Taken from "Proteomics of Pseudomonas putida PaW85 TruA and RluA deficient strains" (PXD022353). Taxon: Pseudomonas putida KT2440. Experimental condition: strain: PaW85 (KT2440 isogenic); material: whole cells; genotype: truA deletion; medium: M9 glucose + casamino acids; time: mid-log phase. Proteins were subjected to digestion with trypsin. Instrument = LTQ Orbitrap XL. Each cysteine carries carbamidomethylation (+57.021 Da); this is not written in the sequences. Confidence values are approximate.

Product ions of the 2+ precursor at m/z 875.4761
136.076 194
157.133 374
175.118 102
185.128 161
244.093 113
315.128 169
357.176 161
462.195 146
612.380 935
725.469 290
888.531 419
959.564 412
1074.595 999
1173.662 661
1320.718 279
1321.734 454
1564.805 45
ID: AIGDAYISAYLPIVQR 90%
PTMs: none; Formula: C81H128N20O23; Monoisotopic mass: 1748.9461 Da; Intensity explained: 53%; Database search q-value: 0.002; Protein: Oxygen-dependent coproporphyrinogen-III oxidase (hemF, A0AAW4C195); Position in protein: 205-220; Taxon: Pseudomonas putida
Ions assigned: 612.38 [y5], 888.53 [y7], 959.56 [y8], 157.13 [a2], 725.47 [y6], 136.08 [immonium Y], 185.13 [b2], 357.18 [b4], 244.09 [int GDA], 175.12 [y1]